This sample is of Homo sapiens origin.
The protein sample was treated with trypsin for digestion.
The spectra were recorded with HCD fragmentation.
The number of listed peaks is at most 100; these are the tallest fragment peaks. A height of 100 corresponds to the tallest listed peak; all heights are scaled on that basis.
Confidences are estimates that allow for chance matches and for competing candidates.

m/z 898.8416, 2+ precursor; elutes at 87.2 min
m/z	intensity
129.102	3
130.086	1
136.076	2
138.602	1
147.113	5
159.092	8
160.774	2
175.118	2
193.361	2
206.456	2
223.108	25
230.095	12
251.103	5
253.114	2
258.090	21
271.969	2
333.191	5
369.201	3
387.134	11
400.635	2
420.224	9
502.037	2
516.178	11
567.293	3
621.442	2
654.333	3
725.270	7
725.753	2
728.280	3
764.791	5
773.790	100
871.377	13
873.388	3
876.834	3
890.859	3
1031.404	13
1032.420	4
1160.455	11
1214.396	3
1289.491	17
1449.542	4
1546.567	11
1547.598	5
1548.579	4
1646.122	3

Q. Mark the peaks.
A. 147.113 y1 +K, 333.191 y2 +W, 420.224 y3 +S, 567.293 y4 +F, 654.333 y5 +S, 871.377 y7 +GC(cam), 1031.404 y8 +C(cam), 1160.455 y9 +E, 1289.491 y10 +E, 1449.542 y11 +C(cam), 725.270 y11^2, 1546.567 y12 +P, 773.790 y12^2, 251.103 b2 +SY, 129.102 y1-18, 130.086 y1-17, 764.791 y12-18^2, 223.108 a2, 230.095 internal-PC(cam)-28, 258.090 internal-PC(cam), 387.134 internal-PC(cam)E, 516.178 internal-PC(cam)EE, 136.076 Imm-Y, 159.092 Imm-W

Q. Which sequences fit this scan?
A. SYPC(cam)EEC(cam)GC(cam)SFSWK (confident, 99%)

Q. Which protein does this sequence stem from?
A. Zinc finger protein 446 (ZNF446, Q9NWS9), residues 394 to 407.

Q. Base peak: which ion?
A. The peak at m/z 773.790 is assigned to y12^2, which represents the last 12 residues (PCEECGCSFSWK), charge 2+.